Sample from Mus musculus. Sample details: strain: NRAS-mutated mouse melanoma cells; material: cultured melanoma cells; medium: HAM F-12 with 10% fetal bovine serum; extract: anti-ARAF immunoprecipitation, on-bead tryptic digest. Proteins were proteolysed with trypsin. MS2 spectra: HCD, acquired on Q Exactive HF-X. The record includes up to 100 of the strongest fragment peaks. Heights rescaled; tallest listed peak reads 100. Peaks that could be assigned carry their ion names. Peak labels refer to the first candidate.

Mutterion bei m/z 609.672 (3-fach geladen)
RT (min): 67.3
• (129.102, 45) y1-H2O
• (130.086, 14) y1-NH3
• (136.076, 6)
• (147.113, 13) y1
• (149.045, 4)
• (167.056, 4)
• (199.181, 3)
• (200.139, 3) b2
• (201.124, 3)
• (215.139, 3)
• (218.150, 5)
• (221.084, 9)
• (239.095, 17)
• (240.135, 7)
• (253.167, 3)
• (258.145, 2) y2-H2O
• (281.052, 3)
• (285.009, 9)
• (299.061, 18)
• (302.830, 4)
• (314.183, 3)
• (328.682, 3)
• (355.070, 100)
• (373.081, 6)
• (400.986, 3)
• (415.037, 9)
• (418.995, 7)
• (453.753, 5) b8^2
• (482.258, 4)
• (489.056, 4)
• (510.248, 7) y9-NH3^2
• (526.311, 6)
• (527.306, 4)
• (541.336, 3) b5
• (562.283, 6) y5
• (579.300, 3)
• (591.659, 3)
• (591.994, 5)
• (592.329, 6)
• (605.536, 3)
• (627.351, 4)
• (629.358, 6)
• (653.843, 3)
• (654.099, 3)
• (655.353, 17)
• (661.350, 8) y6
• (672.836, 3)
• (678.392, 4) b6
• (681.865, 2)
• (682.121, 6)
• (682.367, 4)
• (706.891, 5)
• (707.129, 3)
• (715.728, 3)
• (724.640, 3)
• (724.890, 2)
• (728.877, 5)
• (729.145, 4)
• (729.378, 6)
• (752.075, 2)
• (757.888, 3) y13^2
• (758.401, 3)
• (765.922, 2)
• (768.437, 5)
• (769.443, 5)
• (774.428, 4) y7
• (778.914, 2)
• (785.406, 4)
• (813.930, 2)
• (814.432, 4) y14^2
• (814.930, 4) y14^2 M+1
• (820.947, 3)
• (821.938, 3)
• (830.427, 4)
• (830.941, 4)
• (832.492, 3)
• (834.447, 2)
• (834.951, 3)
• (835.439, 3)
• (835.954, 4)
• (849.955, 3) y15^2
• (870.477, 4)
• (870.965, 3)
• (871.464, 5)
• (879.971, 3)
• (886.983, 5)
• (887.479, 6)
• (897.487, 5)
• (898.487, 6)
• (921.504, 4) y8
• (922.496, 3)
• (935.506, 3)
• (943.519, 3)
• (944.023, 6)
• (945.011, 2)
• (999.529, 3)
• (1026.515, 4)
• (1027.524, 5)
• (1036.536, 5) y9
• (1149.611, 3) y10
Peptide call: KALDLHLDFIVGQTEK
ID confidence: near certain, 99%
Alternative assignments: none in contention
Modified residues: none | Share of listed intensity explained: 23% | Bonds covered: 11 of 15 | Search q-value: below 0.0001 | Measured neutral mass: 1825.994 Da | Order not shown by the fragments: D4-L5, G12-E15